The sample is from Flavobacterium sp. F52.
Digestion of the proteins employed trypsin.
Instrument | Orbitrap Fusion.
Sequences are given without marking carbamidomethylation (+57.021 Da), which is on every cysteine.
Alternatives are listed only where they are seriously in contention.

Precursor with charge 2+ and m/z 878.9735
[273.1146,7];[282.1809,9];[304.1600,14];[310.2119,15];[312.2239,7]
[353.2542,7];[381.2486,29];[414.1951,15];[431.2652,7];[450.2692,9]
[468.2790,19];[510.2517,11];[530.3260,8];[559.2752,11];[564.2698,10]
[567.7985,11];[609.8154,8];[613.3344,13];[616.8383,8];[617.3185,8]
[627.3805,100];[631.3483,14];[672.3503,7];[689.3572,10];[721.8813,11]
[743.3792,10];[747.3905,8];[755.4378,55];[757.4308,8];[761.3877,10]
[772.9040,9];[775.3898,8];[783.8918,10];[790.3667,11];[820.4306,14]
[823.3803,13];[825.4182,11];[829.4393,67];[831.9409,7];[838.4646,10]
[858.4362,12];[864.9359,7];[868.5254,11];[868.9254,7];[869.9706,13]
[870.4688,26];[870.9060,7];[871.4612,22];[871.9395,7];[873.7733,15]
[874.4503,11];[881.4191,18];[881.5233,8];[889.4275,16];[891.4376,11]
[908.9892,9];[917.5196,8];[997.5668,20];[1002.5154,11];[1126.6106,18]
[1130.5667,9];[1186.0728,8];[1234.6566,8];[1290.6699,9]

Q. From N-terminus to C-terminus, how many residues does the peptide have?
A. 15 residues in total.

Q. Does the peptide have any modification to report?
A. No modification to report.

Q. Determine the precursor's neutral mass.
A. Multiplying (m/z − 1.00728) by 2 gives a neutral mass of 1755.932 Da.

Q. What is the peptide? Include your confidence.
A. VPIASYEELQPLIER (99%)

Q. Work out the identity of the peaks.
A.
- 282.1809: PIA internal
- 304.1600: y2
- 310.2119: b3
- 353.2542: a4
- 381.2486: b4
- 450.2692: b5-H2O
- 468.2790: b5
- 530.3260: y4
- 613.3344: b6-H2O
- 627.3805: y5
- 631.3483: b6
- 755.4378: y6
- 820.4306: y14-H2O^2
- 829.4393: y14^2
- 868.5254: y7
- 869.9706: parent-H2O^2
- 870.4688: parent-NH3^2
- 889.4275: b8
- 997.5668: y8
- 1002.5154: b9
- 1126.6106: y9
- 1130.5667: b10

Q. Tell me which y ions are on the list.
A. y2, y4, y5, y6, y7, y8, y9 and y14.

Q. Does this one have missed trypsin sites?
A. None were missed.

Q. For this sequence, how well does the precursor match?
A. Calculated m/z: 878.9776; error: -4.7 ppm.

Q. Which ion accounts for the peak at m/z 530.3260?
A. m/z 530.3260 is labelled y4, which refers to the last 4 residues (LIER), charge 1+.